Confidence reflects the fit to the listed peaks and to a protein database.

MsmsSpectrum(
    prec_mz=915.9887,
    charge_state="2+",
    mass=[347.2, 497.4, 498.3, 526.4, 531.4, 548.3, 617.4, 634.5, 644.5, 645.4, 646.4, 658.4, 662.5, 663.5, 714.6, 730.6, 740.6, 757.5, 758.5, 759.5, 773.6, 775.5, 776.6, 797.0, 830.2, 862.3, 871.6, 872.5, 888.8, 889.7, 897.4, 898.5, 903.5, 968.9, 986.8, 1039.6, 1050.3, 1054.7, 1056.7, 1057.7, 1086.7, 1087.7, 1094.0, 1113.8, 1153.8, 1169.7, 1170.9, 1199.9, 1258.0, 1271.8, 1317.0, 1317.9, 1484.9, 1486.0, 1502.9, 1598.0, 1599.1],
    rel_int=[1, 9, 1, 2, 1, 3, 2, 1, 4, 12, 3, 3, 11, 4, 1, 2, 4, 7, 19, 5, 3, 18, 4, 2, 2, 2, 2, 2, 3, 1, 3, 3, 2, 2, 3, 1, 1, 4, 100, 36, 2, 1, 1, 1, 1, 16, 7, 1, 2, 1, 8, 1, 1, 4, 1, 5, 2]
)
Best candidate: [+57.0215]-GLTWFIPADDPTLISK, toss-up, 60% / none of these, toss-up, 40%
Identified fragments: {"658.4": "y6", "773.6": "y7", "1056.7": "y10", "1169.7": "y11", "1317.0": "y12", "662.5": "b5", "775.5": "b6", "872.5": "b7", "1598.0": "b14", "1486.0": "y13-NH3", "497.4": "b4-H2O", "644.5": "b5-H2O", "645.4": "b5-NH3", "757.5": "b6-H2O", "758.5": "b6-NH3", "498.3": "b4-H2O isotope", "646.4": "b5-NH3 isotope", "663.5": "b5 isotope", "759.5": "b6-NH3 isotope", "776.6": "b6 isotope", "1057.7": "y10 isotope", "1170.9": "y11 isotope", "1317.9": "y12 isotope", "1599.1": "b14 isotope"}

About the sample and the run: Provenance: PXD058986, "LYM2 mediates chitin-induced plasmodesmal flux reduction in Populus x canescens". The sample was sourced from Populus tremula x Populus alba. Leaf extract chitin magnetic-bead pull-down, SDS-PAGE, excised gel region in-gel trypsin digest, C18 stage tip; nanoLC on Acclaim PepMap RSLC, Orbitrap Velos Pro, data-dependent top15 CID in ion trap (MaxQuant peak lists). Sample conditions: strain: INRA 717-1B4; material: leaf; extract: chitin bead affinity pull-down, SDS-PAGE gel slice in-gel tryptic digest. Protein cleavage by trypsin. Data acquired on LTQ Orbitrap Velos. Fragment m/z values are accurate only to about 0.5.